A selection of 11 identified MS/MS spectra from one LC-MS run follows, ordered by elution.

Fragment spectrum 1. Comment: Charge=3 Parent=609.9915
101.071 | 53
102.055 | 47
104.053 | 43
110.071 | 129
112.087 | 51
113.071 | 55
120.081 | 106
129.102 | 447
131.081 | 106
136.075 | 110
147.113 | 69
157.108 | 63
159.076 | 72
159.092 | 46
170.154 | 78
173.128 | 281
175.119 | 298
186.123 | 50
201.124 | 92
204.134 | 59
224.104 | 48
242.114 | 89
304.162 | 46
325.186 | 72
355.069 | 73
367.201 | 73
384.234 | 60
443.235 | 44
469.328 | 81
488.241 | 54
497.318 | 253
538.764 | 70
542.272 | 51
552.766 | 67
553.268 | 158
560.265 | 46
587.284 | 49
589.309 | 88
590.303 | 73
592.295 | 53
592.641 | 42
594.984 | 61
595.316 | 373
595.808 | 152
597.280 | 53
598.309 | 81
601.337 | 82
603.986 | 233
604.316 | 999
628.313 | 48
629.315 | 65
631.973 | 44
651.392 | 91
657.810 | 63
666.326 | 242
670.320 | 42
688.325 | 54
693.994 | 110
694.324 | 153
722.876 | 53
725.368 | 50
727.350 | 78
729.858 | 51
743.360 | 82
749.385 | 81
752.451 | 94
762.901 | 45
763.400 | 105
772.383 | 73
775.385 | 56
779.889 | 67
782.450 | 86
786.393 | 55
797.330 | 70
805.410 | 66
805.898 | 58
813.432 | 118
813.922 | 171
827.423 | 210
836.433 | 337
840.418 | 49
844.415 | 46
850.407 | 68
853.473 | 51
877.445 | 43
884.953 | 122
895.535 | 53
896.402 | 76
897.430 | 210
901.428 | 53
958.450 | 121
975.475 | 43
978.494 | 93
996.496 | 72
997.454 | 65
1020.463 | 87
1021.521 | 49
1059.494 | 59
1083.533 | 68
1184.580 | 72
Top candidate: RLNIPGTTGGTNWRER
Assignment confidence: confident
Formula: C77H126N28O24
Monoisotopic mass: 1826.9500 Da
Mass error: +1.5 ppm
Matched intensity: 38%
Backbone bonds with an ion: 9 of 15
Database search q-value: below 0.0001
Matched peaks:
102.055  immonium E
112.087  immonium R-NH3
157.108  y1-H2O
159.092  immonium W
175.119  y1
304.162  y2
325.186  int. NIP
384.234  b3
443.235  y3-NH3
469.328  a4
488.241  y8++
497.318  b4
538.764  y9++
603.986  prec-H2O+++
604.316  prec-NH3+++
629.315  y4-NH3
651.392  b6
657.810  y12-NH3++
666.326  y12++
743.360  y5-NH3
762.901  b14++
779.889  y14++
827.423  b15++
836.433  y15++
901.428  y7-NH3
958.450  y8-NH3
975.475  y8
1059.494  y9-NH3

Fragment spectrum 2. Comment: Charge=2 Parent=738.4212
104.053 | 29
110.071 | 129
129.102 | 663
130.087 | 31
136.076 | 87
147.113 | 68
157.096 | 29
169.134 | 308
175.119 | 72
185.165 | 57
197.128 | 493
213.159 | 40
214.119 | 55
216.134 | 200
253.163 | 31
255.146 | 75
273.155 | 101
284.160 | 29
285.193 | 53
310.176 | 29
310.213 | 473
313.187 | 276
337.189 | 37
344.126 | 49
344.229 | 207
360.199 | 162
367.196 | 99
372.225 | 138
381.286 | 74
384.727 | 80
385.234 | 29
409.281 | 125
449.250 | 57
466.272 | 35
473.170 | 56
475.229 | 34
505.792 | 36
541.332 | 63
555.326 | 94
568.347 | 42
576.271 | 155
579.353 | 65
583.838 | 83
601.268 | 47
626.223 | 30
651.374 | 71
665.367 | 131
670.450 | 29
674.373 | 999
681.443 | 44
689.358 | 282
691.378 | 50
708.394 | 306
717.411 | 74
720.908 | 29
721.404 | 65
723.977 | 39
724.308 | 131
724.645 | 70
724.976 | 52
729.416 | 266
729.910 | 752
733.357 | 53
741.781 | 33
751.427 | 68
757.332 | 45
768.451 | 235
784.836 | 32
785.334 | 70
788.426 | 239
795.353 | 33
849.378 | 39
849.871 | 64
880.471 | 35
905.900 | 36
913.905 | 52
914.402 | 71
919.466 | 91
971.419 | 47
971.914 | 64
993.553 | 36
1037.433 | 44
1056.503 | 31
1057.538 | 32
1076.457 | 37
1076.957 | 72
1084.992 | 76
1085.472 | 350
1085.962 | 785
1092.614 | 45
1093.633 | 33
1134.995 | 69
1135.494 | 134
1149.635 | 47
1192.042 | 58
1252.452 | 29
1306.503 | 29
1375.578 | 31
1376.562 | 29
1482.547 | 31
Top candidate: LRNRLDELVGYK
Assignment confidence: confident
Formula: C65H110N20O19
Monoisotopic mass: 1474.8256 Da
Mass error: +1.5 ppm
Matched intensity: 30%
Backbone bonds with an ion: 7 of 11
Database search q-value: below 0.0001
Matched peaks:
129.102  y1-H2O
130.087  y1-NH3
136.076  immonium Y
147.113  y1
253.163  b2-NH3
310.176  y2
367.196  y3
384.727  b6++
449.250  b7++
466.272  y4
505.792  b8++
555.326  b9++
579.353  y5
583.838  b10++
665.367  b11++
691.378  y6-NH3
708.394  y6
729.416  prec-H2O++
729.910  prec-NH3++
751.427  b6-NH3
768.451  b6
880.471  b7-NH3
919.466  y8-NH3
993.553  b8-NH3
1092.614  y9
1149.635  b10-NH3

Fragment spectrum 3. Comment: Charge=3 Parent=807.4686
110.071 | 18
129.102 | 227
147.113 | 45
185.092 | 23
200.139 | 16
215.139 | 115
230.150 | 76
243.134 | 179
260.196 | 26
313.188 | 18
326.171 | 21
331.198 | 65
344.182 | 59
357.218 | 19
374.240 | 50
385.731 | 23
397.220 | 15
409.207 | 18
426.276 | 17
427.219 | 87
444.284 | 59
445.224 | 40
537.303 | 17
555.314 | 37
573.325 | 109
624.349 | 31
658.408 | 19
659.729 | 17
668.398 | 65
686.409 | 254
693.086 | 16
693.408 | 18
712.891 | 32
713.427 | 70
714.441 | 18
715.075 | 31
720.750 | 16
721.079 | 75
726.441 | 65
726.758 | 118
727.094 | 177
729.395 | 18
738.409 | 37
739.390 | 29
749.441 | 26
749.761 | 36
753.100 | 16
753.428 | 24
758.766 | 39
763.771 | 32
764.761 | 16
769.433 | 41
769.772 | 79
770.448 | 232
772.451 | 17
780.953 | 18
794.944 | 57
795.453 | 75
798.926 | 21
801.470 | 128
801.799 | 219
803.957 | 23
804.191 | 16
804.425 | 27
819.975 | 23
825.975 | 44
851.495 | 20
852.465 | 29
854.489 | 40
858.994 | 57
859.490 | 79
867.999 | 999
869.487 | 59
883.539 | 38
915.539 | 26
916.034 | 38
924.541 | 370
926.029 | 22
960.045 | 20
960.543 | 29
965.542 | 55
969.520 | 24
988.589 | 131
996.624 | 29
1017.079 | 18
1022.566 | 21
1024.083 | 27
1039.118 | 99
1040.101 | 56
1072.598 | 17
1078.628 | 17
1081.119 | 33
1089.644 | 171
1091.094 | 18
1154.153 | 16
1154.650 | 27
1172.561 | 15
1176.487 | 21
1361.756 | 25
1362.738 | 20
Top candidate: IETTKIPADRIGELIGPGGKNIK
Assignment confidence: confident
Formula: C107H186N30O33
Monoisotopic mass: 2419.3799 Da
Mass error: +1.7 ppm
Matched intensity: 79%
Backbone bonds with an ion: 16 of 22
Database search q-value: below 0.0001
Matched peaks:
129.102  y1-H2O
147.113  y1
215.139  a2
230.150  int. TK
243.134  b2
260.196  y2
313.188  int. TTK-H2O
326.171  b3-H2O
331.198  int. TTK
344.182  b3
357.218  y7++
374.240  y3
385.731  y8++
427.219  b4-H2O
444.284  int. TTKI
445.224  b4
555.314  b5-H2O
573.325  b5
668.398  b6-H2O
686.409  b6
712.891  b13++
713.427  y7
726.441  y14++
726.758  y21+++
727.094  y21+++ isotope
753.428  y8-NH3
769.433  b14++
769.772  y22+++
770.448  y8
801.470  prec-H2O+++
801.799  prec-NH3+++
825.975  b15++
854.489  b8
858.994  y17-H2O++
859.490  y17-NH3++
867.999  y17++
883.539  y9
915.539  y18-H2O++
916.034  y18-NH3++
924.541  y18++
960.045  b19++
960.543  b19++ isotope
969.520  b9
988.589  y19++
996.624  y10
1024.083  b20++
1039.118  y20++
1072.598  b21-NH3++
1089.644  y21++
1154.153  y22++
1154.650  y22++ isotope

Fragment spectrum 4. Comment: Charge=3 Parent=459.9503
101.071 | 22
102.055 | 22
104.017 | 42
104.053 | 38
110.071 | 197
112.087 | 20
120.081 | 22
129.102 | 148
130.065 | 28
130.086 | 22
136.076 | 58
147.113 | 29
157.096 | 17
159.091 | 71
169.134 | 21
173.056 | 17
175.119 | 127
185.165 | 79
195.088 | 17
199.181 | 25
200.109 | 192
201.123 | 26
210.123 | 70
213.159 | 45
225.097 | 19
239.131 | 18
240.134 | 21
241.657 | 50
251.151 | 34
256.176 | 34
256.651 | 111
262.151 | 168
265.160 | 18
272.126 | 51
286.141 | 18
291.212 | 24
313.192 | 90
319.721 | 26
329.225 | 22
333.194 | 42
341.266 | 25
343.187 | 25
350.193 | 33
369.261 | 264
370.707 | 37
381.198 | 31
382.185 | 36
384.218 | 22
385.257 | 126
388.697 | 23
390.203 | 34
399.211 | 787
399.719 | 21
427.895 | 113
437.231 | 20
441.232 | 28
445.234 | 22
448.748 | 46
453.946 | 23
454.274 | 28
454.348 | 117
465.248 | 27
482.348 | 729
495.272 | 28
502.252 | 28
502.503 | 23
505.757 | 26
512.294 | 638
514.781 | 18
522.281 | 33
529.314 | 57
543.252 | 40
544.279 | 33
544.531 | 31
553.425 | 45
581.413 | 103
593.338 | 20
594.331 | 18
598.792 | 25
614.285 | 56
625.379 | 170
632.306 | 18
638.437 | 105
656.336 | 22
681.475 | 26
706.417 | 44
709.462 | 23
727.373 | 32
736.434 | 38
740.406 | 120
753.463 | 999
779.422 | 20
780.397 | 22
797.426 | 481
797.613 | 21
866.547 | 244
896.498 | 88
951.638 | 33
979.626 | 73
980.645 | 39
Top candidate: RVLIVGDILHSR
Assignment confidence: confident
Formula: C61H108N20O16
Monoisotopic mass: 1376.8252 Da
Mass error: +2.8 ppm
Matched intensity: 79%
Backbone bonds with an ion: 10 of 11
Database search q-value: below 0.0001
Matched peaks:
110.071  immonium H
112.087  immonium R-NH3
120.081  b2-NH3++
129.102  int. VG-CO
157.096  int. VG
173.056  int. GD
175.119  y1
185.165  int. VL-CO
200.109  y3++
213.159  int. VL
225.097  int. HS
251.151  int. LH
256.176  b2
256.651  y4++
262.151  y2
272.126  int. VGD
286.141  int. GDI
291.212  b5++
313.192  y5++
319.721  b6++
341.266  a3
369.261  b3
370.707  y6++
381.198  y3-H2O
382.185  y3-NH3
399.211  y3
448.748  y8++
453.946  prec-H2O+++
454.274  prec-NH3+++
454.348  a4
482.348  b4
495.272  y4-NH3
512.294  y4
581.413  b5
625.379  y5
638.437  b6
736.434  b7-NH3
740.406  y6
753.463  b7
779.422  y7-H2O
780.397  y7-NH3
797.426  y7
866.547  b8
896.498  y8
951.638  a9
979.626  b9
Apparently also in the isolation window: AGREEALQMLEKKDTLPPIR [z=5] - y3 385.257, b5 543.252, b6 614.285, b7 727.373

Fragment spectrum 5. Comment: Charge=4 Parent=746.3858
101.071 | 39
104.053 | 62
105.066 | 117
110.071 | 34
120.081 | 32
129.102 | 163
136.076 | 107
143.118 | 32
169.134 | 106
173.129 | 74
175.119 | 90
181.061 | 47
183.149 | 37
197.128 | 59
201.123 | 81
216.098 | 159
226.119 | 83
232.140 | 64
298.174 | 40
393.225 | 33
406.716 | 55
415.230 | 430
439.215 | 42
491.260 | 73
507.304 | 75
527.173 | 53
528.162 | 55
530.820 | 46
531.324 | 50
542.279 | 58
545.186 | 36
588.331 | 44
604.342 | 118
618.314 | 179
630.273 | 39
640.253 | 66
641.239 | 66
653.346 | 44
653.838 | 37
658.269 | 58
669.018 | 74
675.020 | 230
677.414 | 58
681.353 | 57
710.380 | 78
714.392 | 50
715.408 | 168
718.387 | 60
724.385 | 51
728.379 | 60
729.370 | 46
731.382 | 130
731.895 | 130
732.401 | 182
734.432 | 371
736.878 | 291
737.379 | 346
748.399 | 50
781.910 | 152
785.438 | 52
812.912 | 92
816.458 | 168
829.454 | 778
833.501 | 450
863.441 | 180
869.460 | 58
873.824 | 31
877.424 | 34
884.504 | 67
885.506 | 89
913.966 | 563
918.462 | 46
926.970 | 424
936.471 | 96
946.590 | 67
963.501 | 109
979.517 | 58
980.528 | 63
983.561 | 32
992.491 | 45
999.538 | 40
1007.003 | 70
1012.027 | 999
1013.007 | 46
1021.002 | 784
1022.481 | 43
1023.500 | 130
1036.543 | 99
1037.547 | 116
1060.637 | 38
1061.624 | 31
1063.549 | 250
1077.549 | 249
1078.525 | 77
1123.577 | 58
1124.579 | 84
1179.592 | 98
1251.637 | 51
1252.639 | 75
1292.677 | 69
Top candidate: RALHYEIQRQAEELDMGIPQIQSTR
Assignment confidence: fairly confident
Formula: C127H208N40O41S
Monoisotopic mass: 2981.5141 Da
Mass error: -0.0 ppm
Matched intensity: 32%
Backbone bonds with an ion: 11 of 24
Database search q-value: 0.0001
Matched peaks:
101.071  immonium Q
104.053  immonium M
110.071  immonium H
136.076  immonium Y
175.119  y1
406.716  y7-NH3++
415.230  y7++
491.260  y4
542.279  b13+++
604.342  y5
618.314  b15+++
714.392  y6-H2O
732.401  y6
748.399  b12++
812.912  b13++
829.454  y7
869.460  b14++
918.462  b15-NH3++
926.970  b15++
992.491  b16++
1021.002  b17++
1077.549  b18++
Apparently also in the isolation window: MKQVQVAVVGASGYTGQELLR [z=3] - y6 715.408, b7 785.438, y7 816.458, b8 884.504, y8 979.517, y9 1036.543, y10 1123.577, y12 1251.637

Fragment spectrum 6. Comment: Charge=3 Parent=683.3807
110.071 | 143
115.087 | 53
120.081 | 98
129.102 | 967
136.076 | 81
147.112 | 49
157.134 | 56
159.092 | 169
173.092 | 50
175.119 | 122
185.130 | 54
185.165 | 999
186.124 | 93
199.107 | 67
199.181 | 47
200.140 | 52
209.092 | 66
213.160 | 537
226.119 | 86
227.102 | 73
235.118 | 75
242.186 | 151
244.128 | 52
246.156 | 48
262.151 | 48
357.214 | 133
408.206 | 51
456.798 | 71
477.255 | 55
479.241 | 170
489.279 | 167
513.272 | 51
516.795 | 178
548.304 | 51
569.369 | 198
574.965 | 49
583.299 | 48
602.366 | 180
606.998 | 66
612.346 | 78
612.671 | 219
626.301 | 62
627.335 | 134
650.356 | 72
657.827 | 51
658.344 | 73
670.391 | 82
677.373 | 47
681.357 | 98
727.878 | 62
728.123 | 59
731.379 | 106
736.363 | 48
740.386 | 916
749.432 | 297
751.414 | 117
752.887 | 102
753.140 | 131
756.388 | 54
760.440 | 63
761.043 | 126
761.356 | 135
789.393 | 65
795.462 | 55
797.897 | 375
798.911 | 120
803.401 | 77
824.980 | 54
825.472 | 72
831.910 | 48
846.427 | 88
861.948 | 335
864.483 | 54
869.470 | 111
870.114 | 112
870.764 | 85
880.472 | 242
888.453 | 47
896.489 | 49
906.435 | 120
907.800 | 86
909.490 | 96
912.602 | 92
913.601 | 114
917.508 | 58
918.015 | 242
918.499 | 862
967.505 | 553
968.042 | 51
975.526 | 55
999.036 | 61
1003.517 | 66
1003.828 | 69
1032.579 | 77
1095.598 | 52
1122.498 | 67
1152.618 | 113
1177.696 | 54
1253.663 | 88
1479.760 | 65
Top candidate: VILKDPETGKSMFLNLSR
Assignment confidence: confident
Formula: C91H154N24O27S
Monoisotopic mass: 2047.1136 Da
Mass error: +3.3 ppm
Matched intensity: 54%
Backbone bonds with an ion: 14 of 17
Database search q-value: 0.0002
Matched peaks:
120.081  immonium F
175.119  y1
185.165  a2
186.124  int. GK
199.107  int. PE-CO
209.092  int. PE-H2O
213.160  b2
227.102  int. PE
242.186  int. LK
244.128  int. KD
262.151  y2
357.214  int. LKD
489.279  y4
548.304  y9++
569.369  b5
574.965  y15+++
602.366  y5
627.335  y11++
650.356  b12++
677.373  prec-H2O+++
731.379  y13-H2O++
740.386  y13++
749.432  y6
789.393  y14-NH3++
795.462  b7
797.897  y14++
861.948  y15++
880.472  y7
909.490  y16-H2O++
918.499  y16++
967.505  y8
1095.598  y9
1152.618  y10
1253.663  y11
1479.760  y13

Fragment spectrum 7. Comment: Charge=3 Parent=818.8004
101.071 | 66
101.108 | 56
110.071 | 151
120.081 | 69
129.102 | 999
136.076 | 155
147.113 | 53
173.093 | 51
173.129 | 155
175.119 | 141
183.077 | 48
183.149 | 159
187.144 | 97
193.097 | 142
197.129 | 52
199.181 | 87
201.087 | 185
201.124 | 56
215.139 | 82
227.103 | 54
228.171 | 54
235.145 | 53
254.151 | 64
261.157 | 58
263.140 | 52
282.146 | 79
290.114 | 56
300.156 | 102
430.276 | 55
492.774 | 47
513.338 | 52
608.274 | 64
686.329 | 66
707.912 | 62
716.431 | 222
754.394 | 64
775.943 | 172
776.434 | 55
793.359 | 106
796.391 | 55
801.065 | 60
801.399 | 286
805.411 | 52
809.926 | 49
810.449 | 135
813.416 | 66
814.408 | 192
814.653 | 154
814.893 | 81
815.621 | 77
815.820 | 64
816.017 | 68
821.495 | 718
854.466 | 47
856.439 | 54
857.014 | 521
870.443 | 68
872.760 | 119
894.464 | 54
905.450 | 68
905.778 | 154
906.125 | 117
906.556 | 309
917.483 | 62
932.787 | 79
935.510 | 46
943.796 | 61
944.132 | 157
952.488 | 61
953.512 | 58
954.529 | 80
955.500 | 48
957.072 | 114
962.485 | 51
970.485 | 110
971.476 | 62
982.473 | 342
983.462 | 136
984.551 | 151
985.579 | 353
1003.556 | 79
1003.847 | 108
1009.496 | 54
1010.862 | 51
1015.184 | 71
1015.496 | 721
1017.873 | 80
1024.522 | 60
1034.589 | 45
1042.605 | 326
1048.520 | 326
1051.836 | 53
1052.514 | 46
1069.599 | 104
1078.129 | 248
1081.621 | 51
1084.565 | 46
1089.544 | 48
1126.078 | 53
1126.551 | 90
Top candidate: EAVANGTVAPLPPRLQPIAEGVVR
Assignment confidence: confident
Formula: C109H184N32O32
Monoisotopic mass: 2453.3754 Da
Mass error: +1.6 ppm
Matched intensity: 31%
Backbone bonds with an ion: 12 of 23
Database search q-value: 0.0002
Matched peaks:
101.071  immonium Q
173.093  a2
175.119  y1
183.077  b2-H2O
201.087  b2
282.146  b3-H2O
300.156  b3
430.276  y4
707.912  y13-NH3++
716.431  y13++
796.391  b9-NH3
813.416  b9
821.495  y15++
857.014  y16++
906.556  y17++
957.072  y18++
985.579  y19++
1042.605  y20++
1069.599  y21-NH3++
1078.129  y21++
1081.621  y10

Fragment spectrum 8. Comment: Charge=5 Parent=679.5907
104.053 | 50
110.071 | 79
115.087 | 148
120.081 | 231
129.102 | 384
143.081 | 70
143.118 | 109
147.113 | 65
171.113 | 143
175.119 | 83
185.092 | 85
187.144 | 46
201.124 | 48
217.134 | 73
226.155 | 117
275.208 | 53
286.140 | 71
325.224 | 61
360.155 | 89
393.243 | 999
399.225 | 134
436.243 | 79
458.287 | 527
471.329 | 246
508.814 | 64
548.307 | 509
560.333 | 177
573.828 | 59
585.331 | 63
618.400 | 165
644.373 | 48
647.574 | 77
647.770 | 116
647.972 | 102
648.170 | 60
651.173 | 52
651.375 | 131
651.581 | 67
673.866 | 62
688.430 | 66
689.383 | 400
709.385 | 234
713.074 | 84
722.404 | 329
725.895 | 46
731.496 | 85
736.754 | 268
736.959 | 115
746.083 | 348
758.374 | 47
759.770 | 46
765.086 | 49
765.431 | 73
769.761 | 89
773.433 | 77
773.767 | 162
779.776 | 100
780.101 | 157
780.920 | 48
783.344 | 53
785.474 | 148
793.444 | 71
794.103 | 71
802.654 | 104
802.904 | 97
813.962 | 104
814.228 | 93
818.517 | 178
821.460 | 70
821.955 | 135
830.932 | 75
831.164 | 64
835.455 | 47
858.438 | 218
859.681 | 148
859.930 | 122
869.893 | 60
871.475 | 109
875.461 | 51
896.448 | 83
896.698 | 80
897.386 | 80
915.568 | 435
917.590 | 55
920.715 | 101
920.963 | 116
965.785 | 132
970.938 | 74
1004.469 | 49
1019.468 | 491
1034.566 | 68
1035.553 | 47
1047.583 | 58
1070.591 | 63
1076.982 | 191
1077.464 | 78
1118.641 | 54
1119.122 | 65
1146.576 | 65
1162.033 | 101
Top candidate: AAPPAHRVQLYLQLGGLHGLDVATPSLFPVKK
Assignment confidence: fairly confident
Formula: C158H253N43O40
Monoisotopic mass: 3392.9085 Da
Mass error: +2.5 ppm
Matched intensity: 28%
Backbone bonds with an ion: 10 of 31
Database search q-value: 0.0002
Matched peaks:
110.071  immonium H
115.087  a2
120.081  immonium F
129.102  y1-H2O
143.081  b2
147.113  y1
275.208  y2
286.140  int. GLD
325.224  int. PVK
399.225  int. LDVA
458.287  y8++
471.329  y4
508.814  y9++
618.400  y5
651.173  y30^5
651.375  y12++
689.383  int. PAHRVQ
769.761  b22+++
793.444  b23+++
818.517  y7
915.568  y8

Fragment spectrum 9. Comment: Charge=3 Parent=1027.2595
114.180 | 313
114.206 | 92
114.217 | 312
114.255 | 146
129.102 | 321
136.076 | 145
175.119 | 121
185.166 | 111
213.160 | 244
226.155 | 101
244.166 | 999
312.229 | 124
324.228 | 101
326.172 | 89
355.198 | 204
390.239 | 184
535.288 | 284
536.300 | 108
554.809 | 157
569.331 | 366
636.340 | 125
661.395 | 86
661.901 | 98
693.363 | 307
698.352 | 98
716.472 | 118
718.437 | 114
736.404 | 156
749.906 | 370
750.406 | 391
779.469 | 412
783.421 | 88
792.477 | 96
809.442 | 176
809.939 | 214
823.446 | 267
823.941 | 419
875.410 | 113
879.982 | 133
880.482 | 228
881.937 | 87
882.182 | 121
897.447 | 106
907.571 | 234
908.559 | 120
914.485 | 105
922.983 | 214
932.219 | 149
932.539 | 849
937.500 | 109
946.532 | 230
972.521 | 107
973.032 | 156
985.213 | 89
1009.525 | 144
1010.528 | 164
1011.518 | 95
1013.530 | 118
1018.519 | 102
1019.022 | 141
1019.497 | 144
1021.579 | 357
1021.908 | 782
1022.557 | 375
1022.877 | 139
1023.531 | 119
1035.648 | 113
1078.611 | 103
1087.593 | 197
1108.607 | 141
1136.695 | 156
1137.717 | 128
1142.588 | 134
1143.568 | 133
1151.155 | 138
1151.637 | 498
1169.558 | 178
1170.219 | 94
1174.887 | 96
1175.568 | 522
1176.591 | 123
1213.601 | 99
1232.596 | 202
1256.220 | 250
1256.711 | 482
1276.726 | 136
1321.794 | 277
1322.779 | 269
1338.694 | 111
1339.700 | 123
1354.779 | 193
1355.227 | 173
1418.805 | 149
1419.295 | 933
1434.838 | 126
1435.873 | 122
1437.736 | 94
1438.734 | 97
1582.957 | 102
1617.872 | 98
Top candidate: LGDKRPAAEAVYNLFINATKKPLPVEPK
Assignment confidence: fairly confident
Formula: C142H231N37O39
Monoisotopic mass: 3078.7230 Da
Mass error: +10.9 ppm
Matched intensity: 43%
Backbone bonds with an ion: 13 of 27
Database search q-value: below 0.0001
Matched peaks:
129.102  y1-H2O
136.076  immonium Y
226.155  y2-H2O
244.166  y2
326.172  int. PVE
355.198  y3-H2O
390.239  y7++
554.809  b11++
569.331  y5
636.340  b12++
661.395  y12++
661.901  y12++ isotope
693.363  b13++
749.906  b14++
750.406  b14++ isotope
779.469  y7
823.446  b15++
823.941  b15++ isotope
879.982  b16++
880.482  b16++ isotope
907.571  y8
972.521  b18++
1009.525  b10
1010.528  b10 isotope
1021.579  prec-NH3+++
1021.908  prec-NH3+++ isotope
1035.648  y9
1108.607  b11
1136.695  y10
1151.155  b21++
1256.220  b23++
1256.711  b23++ isotope
1321.794  y12
1418.805  b26++

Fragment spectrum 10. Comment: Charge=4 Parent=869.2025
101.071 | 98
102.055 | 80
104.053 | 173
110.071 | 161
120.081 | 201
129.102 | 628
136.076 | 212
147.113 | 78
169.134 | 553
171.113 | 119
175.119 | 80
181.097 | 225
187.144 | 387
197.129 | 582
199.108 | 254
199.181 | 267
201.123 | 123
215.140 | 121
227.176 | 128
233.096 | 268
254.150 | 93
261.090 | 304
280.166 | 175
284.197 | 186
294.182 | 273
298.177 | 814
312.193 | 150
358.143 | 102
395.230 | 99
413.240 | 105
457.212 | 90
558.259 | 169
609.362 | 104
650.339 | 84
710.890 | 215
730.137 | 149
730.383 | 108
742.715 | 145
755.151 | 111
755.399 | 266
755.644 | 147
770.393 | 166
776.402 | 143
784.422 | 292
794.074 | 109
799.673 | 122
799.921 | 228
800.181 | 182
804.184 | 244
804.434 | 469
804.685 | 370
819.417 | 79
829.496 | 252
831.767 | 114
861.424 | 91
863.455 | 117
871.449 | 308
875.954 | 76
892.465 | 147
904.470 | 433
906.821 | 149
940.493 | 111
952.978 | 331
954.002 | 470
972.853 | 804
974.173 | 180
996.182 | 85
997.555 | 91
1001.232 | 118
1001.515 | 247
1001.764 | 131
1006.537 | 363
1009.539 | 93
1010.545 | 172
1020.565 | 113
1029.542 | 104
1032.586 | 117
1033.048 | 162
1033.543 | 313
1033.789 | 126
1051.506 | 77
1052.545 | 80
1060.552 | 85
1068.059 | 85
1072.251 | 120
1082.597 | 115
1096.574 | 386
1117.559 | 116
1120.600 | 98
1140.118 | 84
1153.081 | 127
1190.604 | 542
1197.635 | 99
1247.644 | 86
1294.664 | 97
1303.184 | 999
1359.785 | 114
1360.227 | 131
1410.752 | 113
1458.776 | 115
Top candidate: MEPVTPTLPDDDVAAIDRLGAIYKELSSELSK
Assignment confidence: fairly confident
Formula: C152H249N37O53S
Monoisotopic mass: 3472.7647 Da
Mass error: +4.7 ppm
Matched intensity: 41%
Backbone bonds with an ion: 13 of 31
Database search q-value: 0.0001
Matched peaks:
102.055  immonium E
104.053  immonium M
129.102  y1-H2O
136.076  immonium Y
147.113  y1
233.096  a2
261.090  b2
280.166  int. PVT-H2O
294.182  int. PTL-H2O
298.177  int. PVT
312.193  int. PTL
358.143  b3
395.230  int. PVTP
413.240  int. TPTL
457.212  b4
558.259  b5
609.362  int. PVTPTL
650.339  y6
804.184  y30++++
804.434  y30++++ isotope
804.685  y30++++ 2nd isotope
892.465  y8
904.470  b25+++
906.821  y25+++
940.493  y26+++
972.853  y27+++
1006.537  y28+++
1020.565  y9
1032.586  y19++
1294.664  y24-NH3++
1303.184  y24++
1458.776  y27++

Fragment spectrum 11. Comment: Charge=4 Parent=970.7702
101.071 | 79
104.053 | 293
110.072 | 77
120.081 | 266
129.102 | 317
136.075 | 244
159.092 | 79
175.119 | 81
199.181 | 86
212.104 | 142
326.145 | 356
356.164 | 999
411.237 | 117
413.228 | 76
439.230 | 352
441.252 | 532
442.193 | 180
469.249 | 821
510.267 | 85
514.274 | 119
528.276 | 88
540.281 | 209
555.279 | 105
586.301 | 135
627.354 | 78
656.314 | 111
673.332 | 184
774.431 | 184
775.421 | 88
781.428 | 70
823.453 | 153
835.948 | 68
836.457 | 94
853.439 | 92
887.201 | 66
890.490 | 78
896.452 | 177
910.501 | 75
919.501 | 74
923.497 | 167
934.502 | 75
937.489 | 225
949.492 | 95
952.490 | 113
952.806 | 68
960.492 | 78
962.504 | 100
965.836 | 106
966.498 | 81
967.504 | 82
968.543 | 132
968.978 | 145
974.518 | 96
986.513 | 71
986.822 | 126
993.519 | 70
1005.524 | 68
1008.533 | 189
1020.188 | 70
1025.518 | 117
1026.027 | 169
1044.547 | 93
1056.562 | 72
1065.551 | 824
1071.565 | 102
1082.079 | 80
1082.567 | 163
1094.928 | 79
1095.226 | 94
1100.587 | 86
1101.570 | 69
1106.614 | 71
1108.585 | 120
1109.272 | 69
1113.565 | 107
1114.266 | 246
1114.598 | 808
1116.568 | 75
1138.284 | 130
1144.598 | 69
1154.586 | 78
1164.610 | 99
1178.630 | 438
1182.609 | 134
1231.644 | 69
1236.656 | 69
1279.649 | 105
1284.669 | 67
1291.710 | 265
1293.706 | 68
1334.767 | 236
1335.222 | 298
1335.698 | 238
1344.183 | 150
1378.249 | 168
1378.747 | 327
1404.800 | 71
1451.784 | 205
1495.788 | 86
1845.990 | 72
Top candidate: [Gln->pyro-Glu]-QLMLAPNNIFSPASGKPIATPTQDIILGAYFLTHTR
Assignment confidence: confident
Formula: C178H279N45O50S
Monoisotopic mass: 3879.0393 Da
Mass error: +3.2 ppm
Matched intensity: 60%
Backbone bonds with an ion: 19 of 35
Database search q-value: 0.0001
Matched peaks:
101.071  immonium Q
104.053  immonium M
110.072  immonium H
120.081  immonium F
136.075  immonium Y
175.119  y1
212.104  int. PN
326.145  int. PNN
356.164  b3
413.228  y3
439.230  int. PNNI
441.252  a4
442.193  int. PTQD
469.249  b4
514.274  y4
540.281  b5
555.279  int. PTQDI
586.301  int. PNNIF
627.354  y5
673.332  int. PNNIFS
774.431  y6
923.497  y16++
937.489  y7
960.492  b9-H2O
966.498  prec-NH3++++
967.504  b19++
1008.533  y8
1065.551  y9
1108.585  b22-NH3++
1114.266  y31+++
1114.598  y20++
1178.630  y10
1291.710  y11
1378.249  y26++
1378.747  y26++ isotope
1404.800  y12
1451.784  y27++
1845.990  y16

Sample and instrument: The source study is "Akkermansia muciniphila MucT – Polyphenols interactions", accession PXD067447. Sample source (organism): Akkermansia muciniphila ATCC BAA-835. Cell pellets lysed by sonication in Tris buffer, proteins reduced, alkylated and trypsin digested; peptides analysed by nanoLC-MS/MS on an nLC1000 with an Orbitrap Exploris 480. The sample: strain: MucT (ATCC BAA-835); material: cells; medium: basal medium; treatment: vehicle control; time: 12 h. The digest was prepared with trypsin. Acquired on Orbitrap Exploris 480 with HCD.